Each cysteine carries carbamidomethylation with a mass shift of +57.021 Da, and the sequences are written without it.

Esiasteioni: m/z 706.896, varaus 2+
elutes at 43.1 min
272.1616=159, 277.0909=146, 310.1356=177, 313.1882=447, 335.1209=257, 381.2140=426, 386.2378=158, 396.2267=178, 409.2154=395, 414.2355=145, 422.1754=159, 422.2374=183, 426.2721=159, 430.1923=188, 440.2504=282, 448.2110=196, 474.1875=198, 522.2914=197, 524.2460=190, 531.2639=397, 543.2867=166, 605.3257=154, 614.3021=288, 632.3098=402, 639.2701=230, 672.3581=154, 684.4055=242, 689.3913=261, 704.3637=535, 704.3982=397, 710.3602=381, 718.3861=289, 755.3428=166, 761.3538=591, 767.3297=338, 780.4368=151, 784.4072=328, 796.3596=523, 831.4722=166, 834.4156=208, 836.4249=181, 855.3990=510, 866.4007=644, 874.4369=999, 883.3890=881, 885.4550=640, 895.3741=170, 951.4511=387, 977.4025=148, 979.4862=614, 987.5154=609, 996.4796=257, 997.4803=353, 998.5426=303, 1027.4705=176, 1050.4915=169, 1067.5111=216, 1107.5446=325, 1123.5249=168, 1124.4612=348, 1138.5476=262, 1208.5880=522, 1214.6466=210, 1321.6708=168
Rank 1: VVNLLLETGGGANR
Confidence: 99%
Lower-ranked matches: none close
Chemical formula: C60H105N19O20
Bond coverage: 7 of 13
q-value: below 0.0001
Stretches of unproven order: G9-R14
Matched peaks:
313.1882,b3
426.2721,b4
531.2639,y6
614.3021,y7-H2O
632.3098,y7
761.3538,y8
874.4369,y9
987.5154,y10
1214.6466,y12

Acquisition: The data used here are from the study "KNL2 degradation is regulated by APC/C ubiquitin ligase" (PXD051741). The sample was taken from Arabidopsis thaliana. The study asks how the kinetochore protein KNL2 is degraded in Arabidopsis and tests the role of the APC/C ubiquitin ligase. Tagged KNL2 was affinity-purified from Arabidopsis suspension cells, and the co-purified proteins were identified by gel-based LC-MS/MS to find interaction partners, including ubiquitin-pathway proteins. Sample conditions: extract: IgG bead affinity purification, in-gel tryptic digest. Peptides were generated by digestion with trypsin. Recorded on maXis.